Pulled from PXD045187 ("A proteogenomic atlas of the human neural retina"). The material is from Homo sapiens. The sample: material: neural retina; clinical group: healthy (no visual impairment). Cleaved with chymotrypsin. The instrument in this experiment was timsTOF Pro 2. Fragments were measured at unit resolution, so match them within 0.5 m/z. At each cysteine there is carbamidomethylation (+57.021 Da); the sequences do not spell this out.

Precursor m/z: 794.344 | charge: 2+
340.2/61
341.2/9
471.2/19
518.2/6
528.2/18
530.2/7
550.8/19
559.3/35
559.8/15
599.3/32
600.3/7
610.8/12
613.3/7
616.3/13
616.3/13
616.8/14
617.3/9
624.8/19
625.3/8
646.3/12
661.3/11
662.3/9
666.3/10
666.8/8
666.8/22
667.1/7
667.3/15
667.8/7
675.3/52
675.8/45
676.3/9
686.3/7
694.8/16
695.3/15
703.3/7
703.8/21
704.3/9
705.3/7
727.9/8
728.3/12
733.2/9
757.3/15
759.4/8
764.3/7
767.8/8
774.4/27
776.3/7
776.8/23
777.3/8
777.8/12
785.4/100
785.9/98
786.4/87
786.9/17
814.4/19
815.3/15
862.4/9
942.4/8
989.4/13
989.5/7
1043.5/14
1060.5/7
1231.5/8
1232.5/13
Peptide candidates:
  QMGSNKGASQAGMTGY | almost certain, 99%
Share of listed intensity explained: 43% | Bond coverage: 9 of 15 | Source protein: Transgelin-3 (TAGLN3, Q9UI15) | Protein positions: 177-192 | Species: Homo sapiens | Precursor neutral mass: 1586.673 Da | Order not fixed by the main ion series: Q1-N5, S9-Q10, T14-G15
Fragment ions: y3 340.2; y4 471.2; y5 528.2; y6 599.3; y8 814.4; y10 942.4; b5 518.2; b6 646.3; b7 703.3; b8 774.4; b10 989.4; b11 1060.5; b12^2 559.3; b13^2 624.8; b15^2 703.8; b7-NH3 686.3; b8-NH3 757.3; b11-NH3 1043.5; b13-NH3 1231.5; a7 or b14^2 675.3; prec-H2O^2 785.4; y6 13C 600.3